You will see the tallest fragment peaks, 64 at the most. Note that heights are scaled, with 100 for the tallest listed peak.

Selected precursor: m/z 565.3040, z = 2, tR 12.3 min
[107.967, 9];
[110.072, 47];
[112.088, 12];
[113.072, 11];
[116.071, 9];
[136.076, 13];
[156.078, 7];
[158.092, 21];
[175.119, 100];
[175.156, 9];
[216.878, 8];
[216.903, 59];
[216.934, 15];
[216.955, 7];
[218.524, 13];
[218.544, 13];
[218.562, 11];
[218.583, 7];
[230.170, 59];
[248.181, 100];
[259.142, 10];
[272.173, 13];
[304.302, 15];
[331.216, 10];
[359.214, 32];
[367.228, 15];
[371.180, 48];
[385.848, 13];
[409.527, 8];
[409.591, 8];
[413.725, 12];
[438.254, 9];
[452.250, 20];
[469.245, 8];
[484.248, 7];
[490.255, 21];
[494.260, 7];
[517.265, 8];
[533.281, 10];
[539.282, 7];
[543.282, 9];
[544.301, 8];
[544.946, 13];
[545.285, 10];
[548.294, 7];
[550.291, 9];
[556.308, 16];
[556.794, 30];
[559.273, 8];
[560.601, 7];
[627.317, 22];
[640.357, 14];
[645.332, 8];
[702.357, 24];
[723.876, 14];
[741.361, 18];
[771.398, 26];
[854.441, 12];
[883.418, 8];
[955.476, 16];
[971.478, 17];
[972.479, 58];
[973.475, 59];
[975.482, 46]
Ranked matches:
  [TMT6plex]-EMHNLTR (prob. 0.99)
Mods: a TMT 6/10/11-plex tag on the N-terminus | Formula: C44[13C]4H81N14[15N]O14S | Mass error: +1.9 ppm | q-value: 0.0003 | Species: Rattus norvegicus | Residues the ladder does not order: none
Interpreted peaks: immonium H at 110.072 | immonium R-NH3 at 112.088 | y1-NH3 at 158.092 | y1 at 175.119 | tag ion at 230.170 | y2-NH3 at 259.142 | a1 at 331.216 | b1 at 359.214 | b4²⁺ at 371.180 | b6-H2O²⁺ at 469.245 | b2 at 490.255 | precursor-H2O²⁺ at 556.308 | precursor-NH3²⁺ at 556.794 | b3 at 627.317 | y5 at 640.357 | b4 at 741.361 | y6 at 771.398 | b5 at 854.441 | b6 at 955.476

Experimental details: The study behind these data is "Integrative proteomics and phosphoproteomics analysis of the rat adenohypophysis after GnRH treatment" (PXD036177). Source species: Rattus norvegicus. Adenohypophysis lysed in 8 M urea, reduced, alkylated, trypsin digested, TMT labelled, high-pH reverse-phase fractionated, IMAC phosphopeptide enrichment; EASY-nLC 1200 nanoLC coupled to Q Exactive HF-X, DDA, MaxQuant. Experimental condition: material: adenohypophysis; multiplexed conditions: negative control and GnRH (gonadorelin) treated. Proteins were proteolysed with trypsin. How were the ions fragmented? By HCD.